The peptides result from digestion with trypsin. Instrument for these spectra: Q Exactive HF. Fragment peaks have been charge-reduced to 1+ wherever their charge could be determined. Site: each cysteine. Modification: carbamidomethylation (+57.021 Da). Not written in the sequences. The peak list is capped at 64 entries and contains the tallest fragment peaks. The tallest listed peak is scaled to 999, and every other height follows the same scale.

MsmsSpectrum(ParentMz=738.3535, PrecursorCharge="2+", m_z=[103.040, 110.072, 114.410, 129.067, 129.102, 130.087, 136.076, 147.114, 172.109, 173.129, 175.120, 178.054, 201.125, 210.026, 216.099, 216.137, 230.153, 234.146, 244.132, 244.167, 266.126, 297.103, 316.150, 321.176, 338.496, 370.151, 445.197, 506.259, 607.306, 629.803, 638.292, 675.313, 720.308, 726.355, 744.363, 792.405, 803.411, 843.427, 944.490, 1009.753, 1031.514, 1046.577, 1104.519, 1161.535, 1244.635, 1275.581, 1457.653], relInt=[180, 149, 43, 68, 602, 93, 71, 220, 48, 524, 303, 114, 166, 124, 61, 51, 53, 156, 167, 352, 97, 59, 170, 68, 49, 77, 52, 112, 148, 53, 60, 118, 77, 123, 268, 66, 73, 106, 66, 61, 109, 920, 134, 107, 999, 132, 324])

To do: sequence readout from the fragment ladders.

Precursor: m/z 738.3535; charge: 2+; neutral mass: 1474.692 Da.

y series (read from the C-terminus; start 19.018, water plus a proton):
y1 147.114: +128.096 = K
y2 234.146: +87.032 = S
y3 321.176: +87.030 = S
y 506.259: +185.083 = a gap (could be A + N, or G + Q, in either order)
y 607.306: +101.047 = T
y 744.363: +137.057 = H
y 843.427: +99.064 = V
y 944.490: +101.063 = T
y 1031.514: +87.024 = S
y 1275.581: +244.067 = a gap (could be D + E, in either order)
From: last y ion; to: whole peptide (MH+); difference: 200.12 = a gap (could be L/I + S, or T + V, in either order)

Start at 1.007 (a proton) and follow the b series from the N-terminus:
b2 201.125: +200.118 = a gap (could be L/I + S, or T + V, in either order)
b3 316.150: +115.025 = D
b4 445.197: +129.047 = E

Result: <gap 200.118>DESTVHT<gap 185.083>SSK, incomplete where a mass is shown.

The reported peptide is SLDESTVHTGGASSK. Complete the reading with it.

200.118 Da is SL, whose residues add up to 200.116.
185.083 Da is GGA, whose residues add up to 185.080.
Calculated mass 1474.690 Da; observed 1474.692 Da.

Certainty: near certain
Labelled peaks: 110.07 is imm(H) | 129.10 is y1-H2O | 130.09 is y1-NH3 | 147.11 is y1 | 173.13 is a2 | 201.13 is b2 | 216.10 is int TGG | 216.14 is y2-H2O | 234.15 is y2 | 316.15 is b3 | 321.18 is y3 | 445.20 is b4 | 506.26 is y6 | 607.31 is y7 | 638.29 is y13^2 | 726.36 is y8-H2O | 744.36 is y8 | 843.43 is y9 | 944.49 is y10 | 1031.51 is y11 | 1275.58 is y13